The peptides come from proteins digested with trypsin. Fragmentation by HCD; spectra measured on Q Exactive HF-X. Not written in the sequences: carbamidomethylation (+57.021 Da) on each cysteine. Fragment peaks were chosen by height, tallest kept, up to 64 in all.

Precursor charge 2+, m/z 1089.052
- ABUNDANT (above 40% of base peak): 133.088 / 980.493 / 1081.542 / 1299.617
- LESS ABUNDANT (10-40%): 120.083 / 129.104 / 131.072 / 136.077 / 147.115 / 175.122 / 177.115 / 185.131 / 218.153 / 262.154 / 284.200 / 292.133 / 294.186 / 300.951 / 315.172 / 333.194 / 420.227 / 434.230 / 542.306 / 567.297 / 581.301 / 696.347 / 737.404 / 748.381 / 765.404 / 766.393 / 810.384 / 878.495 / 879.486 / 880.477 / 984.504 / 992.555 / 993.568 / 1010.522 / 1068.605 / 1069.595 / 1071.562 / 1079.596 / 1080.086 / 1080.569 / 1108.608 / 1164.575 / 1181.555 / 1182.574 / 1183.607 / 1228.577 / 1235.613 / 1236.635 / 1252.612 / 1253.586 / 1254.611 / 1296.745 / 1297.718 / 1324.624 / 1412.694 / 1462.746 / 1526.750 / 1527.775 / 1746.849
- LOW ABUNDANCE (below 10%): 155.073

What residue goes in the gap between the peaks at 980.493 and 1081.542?
Taking the difference yields 101.049, in agreement with threonine (T), residue mass 101.048.

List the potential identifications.
LAVFGYNLAM(ox)TGLNEFSASR 99%

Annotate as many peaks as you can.
immonium F: 120.083
immonium Y: 136.077
y1: 175.122
b2: 185.131
y2: 262.154
b3: 284.200
y3: 333.194
y4: 420.227
y5: 567.297
y6: 696.347
a7: 737.404
b7-NH3: 748.381
b7: 765.404
y7: 810.384
b8: 878.495
y9: 980.493
y10: 1081.542
y11-CH4SO: 1164.575
y11: 1228.577
y12-CH4SO: 1235.613
b12-H2O: 1236.635
y12: 1299.617
y13: 1412.694
y14-CH4SO: 1462.746
y14: 1526.750
y16: 1746.849

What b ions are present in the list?
b2, b3, b7 and b8.

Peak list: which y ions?
y1, y2, y3, y4, y5, y6, y7, y9, y10, y11, y12, y13, y14 and y16.

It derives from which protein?
FAD-dependent oxidoreductase (RAK27_10280, A0AAW9K4C9, Carnobacterium maltaromaticum), residues 331 to 350.

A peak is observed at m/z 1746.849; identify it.
You are looking at y16 at m/z 1746.849, which corresponds to the last 16 residues (GYNLAMTGLNEFSASR), charge 1+.